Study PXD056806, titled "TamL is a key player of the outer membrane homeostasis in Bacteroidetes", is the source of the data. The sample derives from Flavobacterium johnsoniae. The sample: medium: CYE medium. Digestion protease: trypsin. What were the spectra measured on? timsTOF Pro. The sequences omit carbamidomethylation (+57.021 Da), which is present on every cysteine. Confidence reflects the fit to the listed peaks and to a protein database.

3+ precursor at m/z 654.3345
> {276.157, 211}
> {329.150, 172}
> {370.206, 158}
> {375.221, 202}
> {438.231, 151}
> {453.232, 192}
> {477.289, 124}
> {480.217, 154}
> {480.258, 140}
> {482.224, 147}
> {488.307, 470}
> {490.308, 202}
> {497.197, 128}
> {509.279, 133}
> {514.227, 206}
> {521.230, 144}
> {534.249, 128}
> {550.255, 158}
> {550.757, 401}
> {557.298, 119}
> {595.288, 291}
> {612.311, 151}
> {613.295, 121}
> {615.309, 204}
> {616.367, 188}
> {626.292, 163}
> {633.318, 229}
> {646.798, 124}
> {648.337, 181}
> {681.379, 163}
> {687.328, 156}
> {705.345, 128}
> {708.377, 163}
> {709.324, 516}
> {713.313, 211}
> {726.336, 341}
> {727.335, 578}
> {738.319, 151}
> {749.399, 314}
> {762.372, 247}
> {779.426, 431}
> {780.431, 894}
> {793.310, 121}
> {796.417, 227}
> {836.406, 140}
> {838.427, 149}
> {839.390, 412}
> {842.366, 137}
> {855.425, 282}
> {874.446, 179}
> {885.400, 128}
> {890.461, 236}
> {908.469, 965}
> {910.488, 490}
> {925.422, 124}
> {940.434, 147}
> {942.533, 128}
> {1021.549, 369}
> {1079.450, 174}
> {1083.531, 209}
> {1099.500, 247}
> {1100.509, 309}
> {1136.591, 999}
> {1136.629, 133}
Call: NVDPAAGTVDIEYQLVEK
ID confidence: 0.99
Chemical formula: C86H137N21O31
Monoisotopic mass: 1959.9789 Da
Error: +1.4 ppm
Explained intensity: 37%
Precursor neutral mass: 1959.982 Da
Order not shown by the fragments: N1-V2, P4-T8, E17-K18
Assignments:
y2: 276.157
b3: 329.150
y3: 375.221
b5-NH3: 480.217
y4: 488.307
b6-H2O: 550.255
y5: 616.367
p-H2O 3+: 648.337
b8-NH3: 709.324
b8: 726.336
y6: 779.426
y16 2+: 874.446
y7-H2O: 890.461
y7: 908.469
b10: 940.434
y8: 1021.549
y9: 1136.591